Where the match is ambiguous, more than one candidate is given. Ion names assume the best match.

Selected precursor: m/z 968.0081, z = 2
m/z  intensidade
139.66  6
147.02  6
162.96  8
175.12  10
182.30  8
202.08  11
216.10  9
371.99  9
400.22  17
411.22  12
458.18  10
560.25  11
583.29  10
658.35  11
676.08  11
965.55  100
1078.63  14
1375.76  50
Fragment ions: 175.12 (y1 +R), 658.35 (y6), 965.55 (y9 +PPL), 1078.63 (y10 +L), 1375.76 (y13 +PAE), 216.10 (b2 +QS), 400.22 (b4 +LA), 560.25 (b5 +C[Carbamidomethyl]), 411.22 (internal PAEL)
Suggested sequence: QSLAC[Carbamidomethyl]PAELPPLPSGLER
Posterior probability: 0.90
Not ruled out: none
Mods: carbamidomethylation on C5
Matched intensity: 75%
Bond coverage: 7 of 17
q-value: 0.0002
Source protein: Protein Shroom2 (Shroom2, A2ALU4)
Residues: 1097-1114
Species: Mus musculus
Observed mass: 1934.002 Da
Stretches of unproven order: Q1-S2, L3-A4, P6-E8, P10-L12, P13-E17

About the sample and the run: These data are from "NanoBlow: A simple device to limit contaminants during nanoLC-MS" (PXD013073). The analysed material came from Mus musculus. The sample: material: brain tryptic digest; dose: 100 ng peptide injected. Digestion protease: trypsin. Fragment spectra were generated by HCD and measured on Q Exactive.